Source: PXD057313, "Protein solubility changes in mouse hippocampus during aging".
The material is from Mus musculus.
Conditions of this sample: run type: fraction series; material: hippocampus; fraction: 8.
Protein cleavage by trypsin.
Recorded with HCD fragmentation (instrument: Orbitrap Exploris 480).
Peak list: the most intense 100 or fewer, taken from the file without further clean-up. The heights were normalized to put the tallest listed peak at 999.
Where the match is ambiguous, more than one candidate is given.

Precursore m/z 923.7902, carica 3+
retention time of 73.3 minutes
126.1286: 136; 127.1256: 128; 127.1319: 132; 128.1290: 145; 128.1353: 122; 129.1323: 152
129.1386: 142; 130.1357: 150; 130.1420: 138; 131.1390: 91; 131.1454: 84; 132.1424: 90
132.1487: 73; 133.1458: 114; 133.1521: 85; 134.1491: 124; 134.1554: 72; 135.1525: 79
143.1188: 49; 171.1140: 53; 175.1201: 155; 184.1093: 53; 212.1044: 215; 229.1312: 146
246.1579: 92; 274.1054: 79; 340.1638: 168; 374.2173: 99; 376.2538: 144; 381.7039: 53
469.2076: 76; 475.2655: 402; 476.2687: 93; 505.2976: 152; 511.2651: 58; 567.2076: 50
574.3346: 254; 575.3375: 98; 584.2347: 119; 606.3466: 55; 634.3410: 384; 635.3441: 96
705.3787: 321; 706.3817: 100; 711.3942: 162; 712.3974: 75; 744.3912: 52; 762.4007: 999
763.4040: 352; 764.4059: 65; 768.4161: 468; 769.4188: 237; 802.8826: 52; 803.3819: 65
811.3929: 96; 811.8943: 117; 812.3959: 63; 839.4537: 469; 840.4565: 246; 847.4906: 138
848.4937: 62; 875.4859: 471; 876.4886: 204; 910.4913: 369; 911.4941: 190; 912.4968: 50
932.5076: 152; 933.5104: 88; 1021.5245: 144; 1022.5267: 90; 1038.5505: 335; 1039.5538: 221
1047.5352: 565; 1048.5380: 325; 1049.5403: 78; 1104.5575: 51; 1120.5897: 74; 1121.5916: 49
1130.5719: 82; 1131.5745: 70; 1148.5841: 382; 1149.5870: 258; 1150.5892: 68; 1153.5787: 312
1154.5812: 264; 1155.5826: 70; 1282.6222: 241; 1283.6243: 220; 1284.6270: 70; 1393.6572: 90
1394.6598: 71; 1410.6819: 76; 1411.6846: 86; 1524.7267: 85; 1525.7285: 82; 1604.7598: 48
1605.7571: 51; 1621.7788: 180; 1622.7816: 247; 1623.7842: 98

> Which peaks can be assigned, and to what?
126.13 [reporter ion], 127.13 [reporter ion], 127.13 [reporter ion], 128.13 [reporter ion], 128.14 [reporter ion], 129.13 [reporter ion], 129.14 [reporter ion], 130.14 [reporter ion], 130.14 [reporter ion], 131.14 [reporter ion], 131.15 [reporter ion], 132.14 [reporter ion], 132.15 [reporter ion], 133.15 [reporter ion], 133.15 [reporter ion], 134.15 [reporter ion], 134.16 [reporter ion], 135.15 [reporter ion], 143.12 [int(GI-CO)], 171.11 [int(GI)], 175.12 [y1], 184.11 [int(PN-CO)], 212.10 [int(PN)], 229.13 [y2-NH3], 246.16 [y2], 274.11 [int(GDT)], 340.16 [int(PNQ)], 374.22 [y3], 376.25 [b1], 469.21 [int(PNQE)], 475.27 [y4], 476.27 [y4 isotope], 505.30 [b2], 511.27 [y10-NH3^2+], 574.33 [y5], 575.34 [y5 isotope], 584.23 [int(PNQED)], 606.35 [a3], 634.34 [b3], 635.34 [b3 isotope], 705.38 [b4], 706.38 [b4 isotope], 711.39 [y6], 712.40 [y6 isotope], 744.39 [b5-H2O], 762.40 [b5], 763.40 [b5 isotope], 764.41 [b5 2nd isotope], 768.42 [y7], 769.42 [y7 isotope], 802.88 [y15-NH3^2+], 803.38 [y15-NH3^2+ isotope], 811.39 [y15^2+], 811.89 [y15^2+ isotope], 812.40 [y15^2+ 2nd isotope], 839.45 [y8], 840.46 [y8 isotope], 847.49 [a6], 848.49 [a6 isotope], 875.49 [b6], 876.49 [b6 isotope], 910.49 [y9], 911.49 [y9 isotope], 912.50 [y9 2nd isotope], 932.51 [b7], 933.51 [b7 isotope], 1021.52 [y10-NH3], 1022.53 [y10-NH3 isotope], 1038.55 [y10], 1039.55 [y10 isotope], 1047.54 [b8], 1048.54 [b8 isotope], 1049.54 [b8 2nd isotope], 1120.59 [a9], 1121.59 [a9 isotope], 1130.57 [b9-H2O], 1131.57 [b9-H2O isotope], 1148.58 [b9], 1149.59 [b9 isotope], 1150.59 [b9 2nd isotope], 1153.58 [y11], 1154.58 [y11 isotope], 1155.58 [y11 2nd isotope], 1282.62 [y12], 1283.62 [y12 isotope], 1284.63 [y12 2nd isotope], 1393.66 [y13-NH3], 1394.66 [y13-NH3 isotope], 1410.68 [y13], 1411.68 [y13 isotope], 1524.73 [y14], 1525.73 [y14 isotope], 1604.76 [y15-NH3], 1605.76 [y15-NH3 isotope], 1621.78 [y15], 1622.78 [y15 isotope], 1623.78 [y15 2nd isotope]

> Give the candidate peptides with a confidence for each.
{"[+304.2071]-AEEAGIGDTPNQEDQAAGHVTQAR": "99%"}